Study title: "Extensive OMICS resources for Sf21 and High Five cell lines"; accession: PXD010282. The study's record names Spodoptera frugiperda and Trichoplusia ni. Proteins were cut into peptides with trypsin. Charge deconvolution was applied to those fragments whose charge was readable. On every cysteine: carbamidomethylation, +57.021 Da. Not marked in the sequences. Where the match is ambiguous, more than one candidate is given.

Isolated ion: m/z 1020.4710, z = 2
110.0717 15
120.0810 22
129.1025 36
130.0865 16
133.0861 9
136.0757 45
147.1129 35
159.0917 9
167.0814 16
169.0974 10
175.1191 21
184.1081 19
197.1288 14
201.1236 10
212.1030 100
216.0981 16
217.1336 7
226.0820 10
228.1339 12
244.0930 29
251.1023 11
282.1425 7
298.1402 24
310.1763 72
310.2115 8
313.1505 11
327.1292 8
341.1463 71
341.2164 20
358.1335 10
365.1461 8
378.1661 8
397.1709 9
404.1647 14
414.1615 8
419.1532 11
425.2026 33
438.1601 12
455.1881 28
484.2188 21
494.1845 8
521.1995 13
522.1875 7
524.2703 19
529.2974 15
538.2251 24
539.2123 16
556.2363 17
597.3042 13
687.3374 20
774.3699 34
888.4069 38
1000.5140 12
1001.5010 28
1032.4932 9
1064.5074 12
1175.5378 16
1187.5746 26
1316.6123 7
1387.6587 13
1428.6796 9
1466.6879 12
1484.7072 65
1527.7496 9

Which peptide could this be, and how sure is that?
PNENTPAEWLNSYVDYK (confidence 0.99)

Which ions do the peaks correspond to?
y1 = 147.1129, y2 = 310.1763, y3 = 425.2026, y4 = 524.2703, y5 = 687.3374, y6 = 774.3699, y7 = 888.4069, y8 = 1001.5010, y9 = 1187.5746, y10 = 1316.6123, y11 = 1387.6587, y12 = 1484.7072, b2 = 212.1030, b3 = 341.1463, b4 = 455.1881, b5 = 556.2363, y1-H2O = 129.1025, y1-NH3 = 130.0865, y12-H2O = 1466.6879, b4-NH3 = 438.1601, b5-H2O = 538.2251, b5-NH3 = 539.2123, a2 = 184.1081, a3 = 313.1505, int(PA) = 169.0974, int(NT) = 216.0981, int(NE-H2O) = 226.0820, int(LN) = 228.1339, int(NE) = 244.0930, int(SY) = 251.1023, int(PAE) = 298.1402, int(NEN) = 358.1335, int(NSY) = 365.1461, int(YVD) = 378.1661, int(PAEW) = 484.2188, int(PAEWL) = 597.3042, Imm-Y = 136.0757, Imm-W = 159.0917

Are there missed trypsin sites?
None were missed.